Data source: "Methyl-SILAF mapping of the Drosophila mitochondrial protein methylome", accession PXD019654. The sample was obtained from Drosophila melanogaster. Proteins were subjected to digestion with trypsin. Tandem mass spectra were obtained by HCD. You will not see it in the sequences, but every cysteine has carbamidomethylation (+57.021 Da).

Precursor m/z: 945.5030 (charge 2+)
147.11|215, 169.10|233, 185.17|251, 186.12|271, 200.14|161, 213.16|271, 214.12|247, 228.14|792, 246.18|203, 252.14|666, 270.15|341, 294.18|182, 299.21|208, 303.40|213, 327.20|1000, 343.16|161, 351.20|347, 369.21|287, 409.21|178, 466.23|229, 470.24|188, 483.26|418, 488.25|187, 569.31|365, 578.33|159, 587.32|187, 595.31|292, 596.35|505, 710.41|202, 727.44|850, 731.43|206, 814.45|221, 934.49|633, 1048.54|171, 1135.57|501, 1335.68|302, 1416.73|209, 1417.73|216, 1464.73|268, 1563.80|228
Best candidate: VLNVESISNPELSVDFK
Probability: 99%
Mods: none; Theoretical neutral mass: 1888.9782 Da; Precursor mass error: +7.0 ppm; Cleavages seen: 11 of 16; From protein: GH10876p (DNaseII, Q7JYM9); Protein positions: 283-299; Organism: Drosophila melanogaster; Order not shown by the fragments: V1-L2, S6-I7, P10-L12, S13-V14
Matched peaks: 147.11 [y1], 185.17 [a2], 213.16 [b2], 294.18 [y2], 299.21 [a3], 327.20 [b3], 343.16 [NVE internal], 409.21 [y3], 595.31 [y5], 934.49 [y8], 1048.54 [y9], 1135.57 [y10], 1335.68 [y12], 1464.73 [y13], 1563.80 [y14]